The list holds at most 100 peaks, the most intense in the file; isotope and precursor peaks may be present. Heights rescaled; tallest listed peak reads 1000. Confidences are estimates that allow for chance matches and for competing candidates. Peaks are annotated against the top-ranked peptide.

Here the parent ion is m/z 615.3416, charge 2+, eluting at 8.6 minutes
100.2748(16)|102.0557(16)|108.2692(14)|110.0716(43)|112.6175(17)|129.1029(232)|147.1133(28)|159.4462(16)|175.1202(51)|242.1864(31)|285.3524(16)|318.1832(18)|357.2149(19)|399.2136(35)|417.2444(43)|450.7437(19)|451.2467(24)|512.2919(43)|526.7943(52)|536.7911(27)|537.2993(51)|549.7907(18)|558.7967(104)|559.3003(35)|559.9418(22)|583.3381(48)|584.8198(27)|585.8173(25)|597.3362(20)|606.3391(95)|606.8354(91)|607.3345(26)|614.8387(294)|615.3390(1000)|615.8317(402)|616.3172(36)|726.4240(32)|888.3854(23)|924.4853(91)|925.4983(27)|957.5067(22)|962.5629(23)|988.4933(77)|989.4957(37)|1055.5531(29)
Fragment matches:
- 175.12: y_1+
- 399.21: y_3+
- 512.29: y_4+
- 726.42: y_6+
- 988.49: y_8+
- 558.80: y_9++
- 242.19: b_2+
- 357.21: b_3+
- 1055.55: b_9+
- 526.79: y_9-CH4SO++
- 549.79: y_9-H2O++
- 450.74: b_8-H2O++
- 451.25: b_8-NH3++
- 583.34: parent-CH4SO++
- 606.34: parent-H2O++
- 615.34: parent++
- 110.07: immonium H
- 559.30: y_9++ M+1
- 606.84: parent-H2O++ M+1
- 607.33: parent-H2O++ M+2
- 989.50: y_8+ M+1
Assignment: IKDM[+15.9949]TLLSHR [confident, 99%]
Chemical formula: C52H92N16O16S
Monoisotopic mass: 1228.6598 Da
Precursor mass error: +7.2 ppm
Explained intensity: 56%
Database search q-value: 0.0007
Protein match: Predicted RNA-binding protein (DEACI_1325, A0A8S0WF50)
Protein positions: 47-56
Stretches of unproven order: T5-L6, S8-H9

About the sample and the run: Material from Acididesulfobacillus acetoxydans was analysed. Experimental condition: strain: DSM 29876; material: cells; medium: anoxic basal medium with glycerol and yeast extract; time: mid-exponential phase; treatment: nitrate as electron acceptor (20 mM nitrate). enzyme=trypsin. MS instrument: Orbitrap Exploris 480 | fragmentation: HCD.